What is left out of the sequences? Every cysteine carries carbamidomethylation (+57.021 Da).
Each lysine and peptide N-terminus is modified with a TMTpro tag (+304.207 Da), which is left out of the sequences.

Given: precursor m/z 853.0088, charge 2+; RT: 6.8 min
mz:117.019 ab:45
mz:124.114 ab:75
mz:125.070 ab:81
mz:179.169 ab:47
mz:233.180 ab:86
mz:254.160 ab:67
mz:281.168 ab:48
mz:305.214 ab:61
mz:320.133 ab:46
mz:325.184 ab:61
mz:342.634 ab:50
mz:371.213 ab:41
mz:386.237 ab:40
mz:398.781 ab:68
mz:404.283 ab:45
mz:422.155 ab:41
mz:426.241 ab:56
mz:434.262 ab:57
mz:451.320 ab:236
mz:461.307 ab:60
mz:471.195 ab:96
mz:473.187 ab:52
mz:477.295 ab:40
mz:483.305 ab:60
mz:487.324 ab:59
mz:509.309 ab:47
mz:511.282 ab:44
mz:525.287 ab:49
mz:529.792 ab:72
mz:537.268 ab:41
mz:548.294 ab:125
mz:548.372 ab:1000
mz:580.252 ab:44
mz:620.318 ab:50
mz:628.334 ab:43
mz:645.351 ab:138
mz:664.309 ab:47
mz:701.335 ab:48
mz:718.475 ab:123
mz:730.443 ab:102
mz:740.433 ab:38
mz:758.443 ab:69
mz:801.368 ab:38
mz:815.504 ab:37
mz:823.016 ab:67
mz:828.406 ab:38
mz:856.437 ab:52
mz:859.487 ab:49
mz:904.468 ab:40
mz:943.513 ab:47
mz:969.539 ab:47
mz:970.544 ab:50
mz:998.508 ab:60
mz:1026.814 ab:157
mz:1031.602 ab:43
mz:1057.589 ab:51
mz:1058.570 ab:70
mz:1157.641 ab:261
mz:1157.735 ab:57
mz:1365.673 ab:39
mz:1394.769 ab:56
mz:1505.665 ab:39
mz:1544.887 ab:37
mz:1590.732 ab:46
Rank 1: ENPLTQAVPK
Confidence: 0.99
Other contenders: none close
PTMs: only the fixed ones | Monoisotopic mass: 1704.0067 Da | Error: -2.2 ppm | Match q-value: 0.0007 | Neutral mass: 1704.003 Da
Interpreted peaks: 548.372 (y2) | 1157.641 (b8) | 451.320 (y1) | 645.351 (b3) | 548.294 (b2) | 718.475 (y4) | 730.443 (a4) | 1058.570 (b7) | 758.443 (b4) | 305.214 (whole tag) | 325.184 (int. NPL) | 1157.735 (y8) | 434.262 (b1) | 970.544 (b6-H2O M+1) | 859.487 (b5) | 969.539 (b6-H2O) | 628.334 (b3-NH3) | 740.433 (b4-H2O)

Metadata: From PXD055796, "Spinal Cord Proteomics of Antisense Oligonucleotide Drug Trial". Taxonomy: Homo sapiens. Sample details: run type: fraction series; material: spinal cord tissue; extract: high-pH reversed-phase peptide fraction; fraction: 54. Proteins were digested with trypsin. Tandem mass spectra were obtained on Orbitrap Astral by means of HCD fragmentation.